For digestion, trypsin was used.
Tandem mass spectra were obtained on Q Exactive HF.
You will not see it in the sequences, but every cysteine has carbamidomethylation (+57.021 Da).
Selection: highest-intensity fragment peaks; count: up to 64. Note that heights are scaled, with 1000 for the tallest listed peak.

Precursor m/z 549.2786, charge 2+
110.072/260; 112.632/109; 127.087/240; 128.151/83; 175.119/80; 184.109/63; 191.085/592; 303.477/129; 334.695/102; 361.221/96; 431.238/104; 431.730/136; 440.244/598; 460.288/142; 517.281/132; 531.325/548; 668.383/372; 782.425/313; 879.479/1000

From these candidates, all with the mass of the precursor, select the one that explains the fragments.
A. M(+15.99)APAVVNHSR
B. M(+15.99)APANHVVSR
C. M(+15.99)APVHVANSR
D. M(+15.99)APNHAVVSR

Answer: D
Count the b and y ions that match: 4 for A, 6 for B, 4 for C and 9 for D.

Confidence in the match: 99%
Peak identities: 175.12 -> y1 +R | 361.22 -> y3 +VS | 460.29 -> y4 +V | 531.33 -> y5 +A | 668.38 -> y6 +H | 334.70 -> y6++ | 782.43 -> y7 +N | 879.48 -> y8 +P | 440.24 -> y8++ | 431.24 -> y8-H2O++ | 431.73 -> y8-NH3++ | 191.09 -> a2 | 517.28 -> precursor-CH4SO++ | 110.07 -> immonium H